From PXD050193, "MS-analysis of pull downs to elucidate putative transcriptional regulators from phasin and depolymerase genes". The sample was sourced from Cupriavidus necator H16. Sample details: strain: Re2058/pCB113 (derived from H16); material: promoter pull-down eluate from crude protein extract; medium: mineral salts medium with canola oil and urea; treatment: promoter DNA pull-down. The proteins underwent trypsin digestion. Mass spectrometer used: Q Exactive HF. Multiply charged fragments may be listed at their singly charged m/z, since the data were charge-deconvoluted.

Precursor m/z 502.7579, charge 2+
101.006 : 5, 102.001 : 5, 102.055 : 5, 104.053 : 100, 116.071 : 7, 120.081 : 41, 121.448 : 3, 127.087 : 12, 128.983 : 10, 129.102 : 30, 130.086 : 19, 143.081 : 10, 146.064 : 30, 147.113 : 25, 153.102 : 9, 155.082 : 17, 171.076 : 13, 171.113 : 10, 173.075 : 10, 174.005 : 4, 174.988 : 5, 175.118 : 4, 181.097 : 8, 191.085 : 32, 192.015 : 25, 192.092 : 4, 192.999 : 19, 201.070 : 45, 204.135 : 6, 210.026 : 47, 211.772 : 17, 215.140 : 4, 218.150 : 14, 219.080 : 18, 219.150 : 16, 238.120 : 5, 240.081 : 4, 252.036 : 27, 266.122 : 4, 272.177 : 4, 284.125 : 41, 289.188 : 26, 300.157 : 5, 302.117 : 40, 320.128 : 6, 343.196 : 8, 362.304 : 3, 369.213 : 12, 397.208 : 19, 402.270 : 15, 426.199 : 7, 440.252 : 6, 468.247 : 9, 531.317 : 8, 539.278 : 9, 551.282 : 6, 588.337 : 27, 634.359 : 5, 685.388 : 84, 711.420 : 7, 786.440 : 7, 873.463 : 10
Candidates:
1. MSTPGEIAAK | 0.99
Mods: none
Explained intensity: 61%
Backbone bonds with an ion: 9 of 9
Source protein: Small ribosomal subunit protein uS5 (rpsE, Q0K636)
Organism: Cupriavidus necator
Observed mass: 1003.501 Da
Residues the ladder does not order: none
Peaks accounted for: {"E immonium": 102.055, "M immonium": 104.053, "int(PG-CO)": 127.087, "y1-H2O": 129.102, "y1-NH3": 130.086, "int(AA)": 143.081, "y1": 147.113, "int(PG)": 155.082, "a2": 191.085, "b2-H2O": 201.070, "y2": 218.150, "b2": 219.080, "int(PGE)": 284.125, "y3": 289.188, "int(GEI)": 300.157, "b3-H2O": 302.117, "b3": 320.128, "y7(2+)": 343.196, "int(PGEI)": 397.208, "y4": 402.270, "int(PGEIA)": 468.247, "y5": 531.317, "y6": 588.337, "y7": 685.388, "y8": 786.440, "y9": 873.463}